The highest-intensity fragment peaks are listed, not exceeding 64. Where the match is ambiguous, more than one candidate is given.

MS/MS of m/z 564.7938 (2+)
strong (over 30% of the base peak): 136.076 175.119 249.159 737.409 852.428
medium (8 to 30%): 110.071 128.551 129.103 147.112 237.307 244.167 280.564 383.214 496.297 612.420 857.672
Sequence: IYDGPSIHAR
Reliability: very strong
Could also be: none close
Modifications: none
Chemical formula: C50H77N15O15
Theoretical neutral mass: 1127.5724 Da
Precursor error: +0.6 ppm
Matched intensity: 81%
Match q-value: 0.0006
Species: Homo sapiens
Measured neutral mass: 1127.573 Da
Order not shown by the fragments: I1-Y2, G4-S6, H8-A9
What each peak is: imm(H) at 110.071, imm(Y) at 136.076, y1 at 175.119, a2 at 249.159, y3 at 383.214, y4 at 496.297, y7 at 737.409, y8 at 852.428

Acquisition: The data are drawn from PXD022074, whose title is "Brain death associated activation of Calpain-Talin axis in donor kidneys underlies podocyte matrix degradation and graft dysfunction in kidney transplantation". Origin (species): Homo sapiens. Digestion was done with trypsin. Which instrument? Q Exactive HF.